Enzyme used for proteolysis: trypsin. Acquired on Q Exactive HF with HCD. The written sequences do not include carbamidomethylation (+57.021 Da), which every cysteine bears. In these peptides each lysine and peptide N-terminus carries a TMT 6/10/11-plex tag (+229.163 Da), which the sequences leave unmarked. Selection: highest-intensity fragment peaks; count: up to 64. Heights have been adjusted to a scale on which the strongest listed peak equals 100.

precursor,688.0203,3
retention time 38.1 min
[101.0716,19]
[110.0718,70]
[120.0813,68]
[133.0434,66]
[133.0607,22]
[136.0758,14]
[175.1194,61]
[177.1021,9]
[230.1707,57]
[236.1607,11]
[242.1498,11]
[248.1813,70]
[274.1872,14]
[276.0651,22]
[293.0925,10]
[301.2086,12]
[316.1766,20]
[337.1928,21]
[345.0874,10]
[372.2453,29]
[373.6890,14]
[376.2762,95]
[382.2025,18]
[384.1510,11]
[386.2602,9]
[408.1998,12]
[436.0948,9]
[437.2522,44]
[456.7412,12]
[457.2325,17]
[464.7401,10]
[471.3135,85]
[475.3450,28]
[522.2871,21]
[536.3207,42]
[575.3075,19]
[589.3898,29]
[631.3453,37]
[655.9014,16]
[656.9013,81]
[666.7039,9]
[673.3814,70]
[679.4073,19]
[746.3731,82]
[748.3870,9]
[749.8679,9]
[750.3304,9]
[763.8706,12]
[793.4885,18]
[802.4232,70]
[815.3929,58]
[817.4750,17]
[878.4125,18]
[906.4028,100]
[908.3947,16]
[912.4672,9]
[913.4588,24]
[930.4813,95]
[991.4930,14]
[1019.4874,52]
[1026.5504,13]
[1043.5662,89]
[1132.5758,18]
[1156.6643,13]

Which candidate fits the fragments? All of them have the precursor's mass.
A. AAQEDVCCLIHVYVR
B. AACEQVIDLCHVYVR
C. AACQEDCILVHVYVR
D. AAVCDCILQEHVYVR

D. b and y ions with a match: 9 for A, 9 for B, 9 for C and 19 for D.

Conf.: near certain, 99%
Labelled peaks: 101.07 is imm(Q) | 110.07 is imm(H) | 133.04 is imm(C(cam)) | 136.08 is imm(Y) | 175.12 is y1 | 230.17 is tag ion | 242.15 is internal LQ | 274.19 is y2 | 276.07 is internal CD | 301.21 is b1 | 337.19 is y5^2 | 372.25 is b2 | 436.09 is internal CDC | 437.25 is y3 | 456.74 is y7-18^2 | 457.23 is y7-17^2 | 471.31 is b3 | 522.29 is y8^2 | 536.32 is y4 | 631.35 is b4 | 673.38 is y5 | 746.37 is b5 | 763.87 is b11^2 | 802.42 is y6 | 878.41 is a6 | 906.40 is b6 | 912.47 is y7-18 | 913.46 is y7-17 | 930.48 is y7 | 991.49 is a7 | 1019.49 is b7 | 1043.57 is y8 | 1132.58 is b8